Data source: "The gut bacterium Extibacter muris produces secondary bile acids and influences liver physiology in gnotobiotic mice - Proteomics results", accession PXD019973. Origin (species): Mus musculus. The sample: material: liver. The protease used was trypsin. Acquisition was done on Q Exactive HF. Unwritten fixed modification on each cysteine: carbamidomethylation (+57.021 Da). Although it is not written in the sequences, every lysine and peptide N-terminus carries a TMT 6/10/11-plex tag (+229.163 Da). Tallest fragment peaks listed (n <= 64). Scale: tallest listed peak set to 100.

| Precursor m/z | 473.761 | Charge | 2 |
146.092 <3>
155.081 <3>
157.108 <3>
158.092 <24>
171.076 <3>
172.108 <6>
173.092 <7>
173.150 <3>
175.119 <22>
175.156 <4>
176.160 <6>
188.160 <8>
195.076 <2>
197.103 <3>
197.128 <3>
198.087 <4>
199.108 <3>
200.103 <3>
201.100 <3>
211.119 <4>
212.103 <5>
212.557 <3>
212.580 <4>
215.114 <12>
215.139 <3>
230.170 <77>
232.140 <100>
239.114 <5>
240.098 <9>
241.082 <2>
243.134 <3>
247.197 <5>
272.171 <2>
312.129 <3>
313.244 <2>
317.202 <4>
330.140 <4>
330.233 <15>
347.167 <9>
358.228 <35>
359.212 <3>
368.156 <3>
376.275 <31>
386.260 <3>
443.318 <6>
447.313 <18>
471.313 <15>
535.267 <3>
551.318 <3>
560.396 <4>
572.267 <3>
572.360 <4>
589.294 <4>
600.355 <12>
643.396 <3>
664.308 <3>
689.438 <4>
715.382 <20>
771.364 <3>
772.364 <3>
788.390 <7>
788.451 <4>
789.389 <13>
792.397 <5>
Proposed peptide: GAEIDGR (likely) or GAIEDGR (long shot)
Two adjacent residues could be the other way round.
Measured neutral mass: 945.507 Da
Annotated peaks (first sequence):
* 232.140 = y2
* 230.170 = cleaved tag
* 358.228 = b2
* 158.092 = y1-NH3
* 175.119 = y1
* 715.382 = b5
* 330.233 = a2
* 600.355 = b4
* 215.114 = y2-NH3
* 347.167 = y3
* 330.140 = y3-NH3
* 589.294 = y5
* 572.360 = a4
* 572.267 = y5-NH3
* 243.134 = int(EI)
* 157.108 = y1-H2O
* 215.139 = int(EI-CO)